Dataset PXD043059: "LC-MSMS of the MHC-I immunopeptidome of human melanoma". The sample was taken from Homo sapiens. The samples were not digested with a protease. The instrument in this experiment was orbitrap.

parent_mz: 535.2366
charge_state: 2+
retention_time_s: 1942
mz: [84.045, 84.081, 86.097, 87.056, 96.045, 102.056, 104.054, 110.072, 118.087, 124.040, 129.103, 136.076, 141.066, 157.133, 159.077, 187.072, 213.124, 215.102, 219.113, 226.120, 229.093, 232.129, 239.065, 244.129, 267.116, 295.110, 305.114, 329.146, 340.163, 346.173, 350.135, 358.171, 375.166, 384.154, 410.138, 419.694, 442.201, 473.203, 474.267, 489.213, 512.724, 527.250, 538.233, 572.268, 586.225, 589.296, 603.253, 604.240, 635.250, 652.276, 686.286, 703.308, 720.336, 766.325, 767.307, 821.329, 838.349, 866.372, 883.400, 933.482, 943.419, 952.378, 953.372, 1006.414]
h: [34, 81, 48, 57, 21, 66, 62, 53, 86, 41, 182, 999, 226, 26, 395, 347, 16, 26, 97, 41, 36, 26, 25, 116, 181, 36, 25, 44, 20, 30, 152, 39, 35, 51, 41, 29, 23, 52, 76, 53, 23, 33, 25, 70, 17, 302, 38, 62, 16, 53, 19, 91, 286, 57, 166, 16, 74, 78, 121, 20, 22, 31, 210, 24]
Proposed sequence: GEYMDKNNV (99%)
PTMs: none | Formula: C44H68N12O17S | Theoretical neutral mass: 1068.4546 Da | Mass error: +3.8 ppm | Explained intensity: 70% | Backbone bonds with an ion: 7 of 8 | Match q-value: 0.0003 | Protein match: Single-stranded DNA-binding protein, mitochondrial (SSBP1, Q04837) | Species: Homo sapiens | Measured neutral mass: 1068.459 Da | Order taken from the database: G1-E2
Assignments: imm E-H2O 84.045 | imm K-NH3 84.081 | imm N 87.056 | imm E 102.056 | imm M 104.054 | y(1) 118.087 | imm Y 136.076 | a(2) 159.077 | b(2) 187.072 | y(2)-NH3 215.102 | internal-NN 229.093 | y(2) 232.129 | internal-DK 244.129 | internal-YM-CO 267.116 | internal-YM 295.110 | y(3)-NH3 329.146 | y(3) 346.173 | b(3) 350.135 | internal-DKN 358.171 | internal-YMD 410.138 | y(7)++ 442.201 | y(4) 474.267 | internal-MDKN 489.213 | internal-YMDK 538.233 | y(5)-NH3 572.268 | y(5) 589.296 | y(6)-NH3 703.308 | y(6) 720.336 | b(7) 838.349 | y(7)-NH3 866.372 | y(7) 883.400 | b(8) 952.378